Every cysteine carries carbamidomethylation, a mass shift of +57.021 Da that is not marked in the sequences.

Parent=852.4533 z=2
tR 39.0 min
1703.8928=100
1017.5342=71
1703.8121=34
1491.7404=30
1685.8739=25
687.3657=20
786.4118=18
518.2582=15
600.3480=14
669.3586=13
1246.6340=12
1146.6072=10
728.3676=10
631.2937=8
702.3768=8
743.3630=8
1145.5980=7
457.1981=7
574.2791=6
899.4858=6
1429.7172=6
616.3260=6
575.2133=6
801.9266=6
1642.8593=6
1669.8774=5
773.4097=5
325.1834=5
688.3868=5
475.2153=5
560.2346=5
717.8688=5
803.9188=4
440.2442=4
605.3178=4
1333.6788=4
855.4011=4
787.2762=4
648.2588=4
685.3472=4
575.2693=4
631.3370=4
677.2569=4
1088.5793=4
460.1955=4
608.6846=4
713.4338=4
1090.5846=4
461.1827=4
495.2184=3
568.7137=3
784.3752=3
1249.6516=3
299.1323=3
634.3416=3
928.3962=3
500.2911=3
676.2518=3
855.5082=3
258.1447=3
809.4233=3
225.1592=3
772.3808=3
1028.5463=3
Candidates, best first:
1. VIGTSTGAPFAAIANDAK: almost certain
Theoretical neutral mass: 1702.8890 Da
Precursor error: +1.8 ppm
Matched intensity: 53%
Bond coverage: 11 of 17
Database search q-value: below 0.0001
Residues whose order the peaks leave open: V1-I2, P9-F10, A14-K18
Assigned peaks:
518.2582,y5
631.3370,y6
702.3768,y7
773.4097,y8
1017.5342,y10
1088.5793,y11
1145.5980,y12
1246.6340,y13
1333.6788,y14
717.8688,y15++
1491.7404,y16
616.3260,b7
687.3657,b8
685.3472,y7-NH3
440.2442,b5-H2O
669.3586,b8-H2O
1703.8928,p
1146.6072,y12 M+1

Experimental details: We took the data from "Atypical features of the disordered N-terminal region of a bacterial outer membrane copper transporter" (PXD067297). The material is from Caulobacter vibrioides NA1000. Conditions of this sample: strain: NA1000; medium: PYE. Digestion of the proteins employed trypsin. Instrument for these spectra: timsTOF Pro.